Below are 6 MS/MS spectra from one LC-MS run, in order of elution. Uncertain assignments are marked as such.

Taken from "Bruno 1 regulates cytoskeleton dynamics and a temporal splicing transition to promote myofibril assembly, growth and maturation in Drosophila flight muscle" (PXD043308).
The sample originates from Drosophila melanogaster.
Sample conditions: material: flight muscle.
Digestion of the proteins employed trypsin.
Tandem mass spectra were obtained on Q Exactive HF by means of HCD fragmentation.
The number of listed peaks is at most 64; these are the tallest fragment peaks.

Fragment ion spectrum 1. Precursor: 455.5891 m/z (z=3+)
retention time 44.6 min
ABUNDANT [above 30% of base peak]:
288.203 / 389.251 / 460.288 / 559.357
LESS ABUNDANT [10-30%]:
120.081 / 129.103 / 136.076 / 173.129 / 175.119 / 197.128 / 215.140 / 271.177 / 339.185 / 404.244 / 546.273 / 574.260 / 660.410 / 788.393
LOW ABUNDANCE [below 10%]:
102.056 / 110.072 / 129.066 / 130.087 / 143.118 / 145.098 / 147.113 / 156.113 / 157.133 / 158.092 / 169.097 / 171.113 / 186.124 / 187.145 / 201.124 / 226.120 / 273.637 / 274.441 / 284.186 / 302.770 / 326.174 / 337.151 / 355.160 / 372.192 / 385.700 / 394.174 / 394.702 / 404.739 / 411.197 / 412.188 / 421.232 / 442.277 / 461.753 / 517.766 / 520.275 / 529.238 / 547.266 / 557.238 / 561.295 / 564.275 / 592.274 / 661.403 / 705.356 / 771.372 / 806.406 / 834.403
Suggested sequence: EGK(+57.02)GYLTVATLR (low, 45%); or (+57.02)-EGKGYLTVATLR (very low, 25%); or something else (very low, 30%)
The site of the modification is ambiguous.
Fragment assignments for the leading candidate: 102.056 (a1), 136.076 (immonium Y), 143.118 (int. VA-CO), 158.092 (y1-NH3), 171.113 (int. VA), 173.129 (int. TV-CO), 175.119 (y1), 186.124 (y3-H2O++), 187.145 (int. LT-CO), 197.128 (int. LT-H2O), 201.124 (int. TV), 215.140 (int. LT), 271.177 (y2-NH3), 288.203 (y2), 355.160 (b3-NH3), 372.192 (b3), 389.251 (y3), 394.702 (b7-H2O++), 411.197 (b4-H2O), 442.277 (y4-H2O), 460.288 (y4), 559.357 (y5), 564.275 (a5), 574.260 (b5-H2O), 592.274 (b5), 660.410 (y6), 705.356 (b6), 788.393 (b7-H2O), 806.406 (b7)

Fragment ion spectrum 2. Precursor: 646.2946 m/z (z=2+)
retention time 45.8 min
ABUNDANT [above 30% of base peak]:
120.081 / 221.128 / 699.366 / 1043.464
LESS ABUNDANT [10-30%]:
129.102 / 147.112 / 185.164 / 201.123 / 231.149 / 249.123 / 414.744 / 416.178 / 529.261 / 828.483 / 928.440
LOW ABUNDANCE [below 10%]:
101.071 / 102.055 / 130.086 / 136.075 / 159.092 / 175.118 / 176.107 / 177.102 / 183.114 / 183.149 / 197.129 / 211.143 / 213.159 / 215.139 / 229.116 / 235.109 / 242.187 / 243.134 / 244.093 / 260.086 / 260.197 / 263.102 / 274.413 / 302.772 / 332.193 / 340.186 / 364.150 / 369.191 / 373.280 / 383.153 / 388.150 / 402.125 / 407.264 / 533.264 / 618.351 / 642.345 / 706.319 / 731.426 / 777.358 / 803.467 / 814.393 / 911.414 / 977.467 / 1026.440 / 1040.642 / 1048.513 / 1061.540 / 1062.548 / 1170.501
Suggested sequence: TFDNDGLID(-18.01)GDK (low, 50%); or TFDNDGLIDGD(-18.01)K (low, 40%)
The site of the modification is ambiguous.
Fragment assignments for the leading candidate: 120.081 (immonium F), 129.102 (y1-H2O), 130.086 (y1-NH3), 147.112 (y1), 221.128 (a2), 235.109 (int. FD-CO), 249.123 (b2), 263.102 (int. FD), 364.150 (b3), 383.153 (int. ID(-18.01)GD), 402.125 (int. DNDG), 416.178 (y4), 529.261 (y5), 642.345 (y6), 699.366 (y7), 814.393 (y8), 911.414 (y9-NH3), 928.440 (y9), 1026.440 (y10-NH3), 1043.464 (y10)

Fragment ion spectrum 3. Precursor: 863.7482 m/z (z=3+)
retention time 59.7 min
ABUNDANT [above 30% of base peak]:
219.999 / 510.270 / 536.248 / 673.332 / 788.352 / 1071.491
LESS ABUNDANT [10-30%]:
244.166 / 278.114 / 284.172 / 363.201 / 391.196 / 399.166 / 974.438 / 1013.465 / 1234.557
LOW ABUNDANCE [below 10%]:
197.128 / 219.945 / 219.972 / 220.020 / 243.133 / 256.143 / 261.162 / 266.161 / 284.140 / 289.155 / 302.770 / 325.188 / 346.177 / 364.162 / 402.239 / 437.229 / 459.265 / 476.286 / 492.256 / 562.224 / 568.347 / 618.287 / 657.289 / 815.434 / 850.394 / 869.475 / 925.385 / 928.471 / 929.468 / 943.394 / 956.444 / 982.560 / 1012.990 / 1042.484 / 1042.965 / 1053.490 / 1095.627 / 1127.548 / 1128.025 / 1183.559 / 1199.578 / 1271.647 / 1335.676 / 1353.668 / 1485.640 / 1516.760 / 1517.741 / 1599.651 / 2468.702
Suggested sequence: LGYGLGVEAKDSYYPWDYPEHK at M+2 (high, 99%)
Fragment assignments: 256.143 (int. PW-CO), 266.161 (y2-H2O), 278.114 (int. GYG), 284.140 (int. PW), 284.172 (y2), 363.201 (a4), 364.162 (int. PEH), 391.196 (b4), 399.166 (int. PWD), 492.256 (y4-H2O), 510.270 (y4), 536.248 (y8++), 673.332 (y5), 788.352 (y6), 956.444 (y7-H2O), 974.438 (y7), 1042.484 (y17++), 1053.490 (y8-H2O), 1071.491 (y8), 1127.548 (y19++), 1234.557 (y9), 1335.676 (b13-H2O), 1353.668 (b13), 1516.760 (b14), 1599.651 (y12)

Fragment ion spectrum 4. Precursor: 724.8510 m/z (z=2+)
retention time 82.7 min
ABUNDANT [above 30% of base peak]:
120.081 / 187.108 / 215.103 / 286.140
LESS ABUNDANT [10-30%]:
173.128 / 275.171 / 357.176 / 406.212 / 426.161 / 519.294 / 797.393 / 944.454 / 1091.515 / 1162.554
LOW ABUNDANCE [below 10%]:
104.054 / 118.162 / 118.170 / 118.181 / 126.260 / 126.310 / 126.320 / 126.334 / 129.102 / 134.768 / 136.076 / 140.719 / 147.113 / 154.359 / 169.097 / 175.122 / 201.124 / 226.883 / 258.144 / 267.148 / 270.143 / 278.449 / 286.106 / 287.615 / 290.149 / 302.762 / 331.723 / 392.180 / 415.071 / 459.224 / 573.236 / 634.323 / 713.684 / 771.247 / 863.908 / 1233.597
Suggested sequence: DVAAFFYDLMQK at M+1 (high, 99%)
Fragment assignments: 104.054 (immonium M), 120.081 (immonium F), 129.102 (y1-H2O), 136.076 (immonium Y), 147.113 (y1), 187.108 (a2), 215.103 (b2), 258.144 (a3), 275.171 (y2), 286.140 (b3), 290.149 (int. AAF), 357.176 (b4), 392.180 (int. YDL), 406.212 (y3), 519.294 (y4), 573.236 (int. FFYD), 634.323 (y5), 797.393 (y6), 944.454 (y7), 1091.515 (y8), 1162.554 (y9), 1233.597 (y10)

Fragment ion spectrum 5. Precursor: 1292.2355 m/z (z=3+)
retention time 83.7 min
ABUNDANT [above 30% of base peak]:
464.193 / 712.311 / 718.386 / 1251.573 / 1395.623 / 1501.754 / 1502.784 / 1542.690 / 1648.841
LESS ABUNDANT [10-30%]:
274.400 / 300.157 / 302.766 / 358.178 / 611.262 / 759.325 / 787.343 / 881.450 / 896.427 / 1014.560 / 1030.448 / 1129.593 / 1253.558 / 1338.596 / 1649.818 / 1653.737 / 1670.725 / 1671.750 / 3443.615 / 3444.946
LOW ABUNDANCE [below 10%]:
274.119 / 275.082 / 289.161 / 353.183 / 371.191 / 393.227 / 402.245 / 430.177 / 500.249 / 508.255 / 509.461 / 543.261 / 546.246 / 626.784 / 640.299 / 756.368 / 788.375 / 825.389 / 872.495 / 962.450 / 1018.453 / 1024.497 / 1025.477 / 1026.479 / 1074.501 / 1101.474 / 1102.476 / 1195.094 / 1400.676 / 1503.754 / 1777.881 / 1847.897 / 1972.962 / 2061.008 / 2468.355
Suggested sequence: WENPLM(+15.99)GWASSGDPLSN(+0.98)MNVQFGSPEEAITFC(+57.02)ER at M+1 (low, 60%); or WENPLM(+15.99)GWASSGDPLSNMN(+0.98)VQFGSPEEAITFC(+57.02)ER at M+1 (very low, 25%); or something else (very low, 15%)
Fragment assignments for the leading candidate: 358.178 (int. PLM(+15.99)), 430.177 (b3), 464.193 (y3), 611.262 (y4), 640.299 (b5), 712.311 (y5), 787.343 (b6), 825.389 (y6), 896.427 (y7), 1025.477 (y8), 1026.479 (y8 isotope), 1030.448 (b8), 1101.474 (b9), 1102.476 (b9 isotope), 1251.573 (y10), 1338.596 (y11), 1395.623 (y12), 1542.690 (y13), 1653.737 (y14-NH3), 1670.725 (y14)

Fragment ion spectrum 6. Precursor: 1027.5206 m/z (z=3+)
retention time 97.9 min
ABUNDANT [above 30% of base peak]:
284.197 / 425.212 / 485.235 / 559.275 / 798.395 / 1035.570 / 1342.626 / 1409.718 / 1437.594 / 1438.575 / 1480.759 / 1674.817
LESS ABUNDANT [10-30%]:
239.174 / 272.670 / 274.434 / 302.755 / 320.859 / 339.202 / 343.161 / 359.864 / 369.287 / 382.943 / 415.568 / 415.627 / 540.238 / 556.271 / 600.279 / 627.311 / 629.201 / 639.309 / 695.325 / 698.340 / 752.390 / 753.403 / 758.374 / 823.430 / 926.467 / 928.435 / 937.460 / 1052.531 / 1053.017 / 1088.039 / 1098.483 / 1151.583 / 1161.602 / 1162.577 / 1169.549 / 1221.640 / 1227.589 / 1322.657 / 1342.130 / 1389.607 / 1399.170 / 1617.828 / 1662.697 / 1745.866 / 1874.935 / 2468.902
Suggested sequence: LGLIDDMFAMVQAGHASTADVLALVDSYR at M+1 (high, 98%)
Fragment assignments: 284.197 (b3), 425.212 (y3), 540.238 (y4), 639.309 (y5), 752.390 (y6), 758.374 (b7), 823.430 (y7), 937.460 (y18++), 1035.570 (y9), 1052.531 (y20++), 1088.039 (y21++), 1161.602 (y22++), 1221.640 (y11), 1342.130 (y25++), 1342.626 (y25++ isotope), 1409.718 (y13), 1480.759 (y14), 1617.828 (y15), 1674.817 (y16), 1745.866 (y17)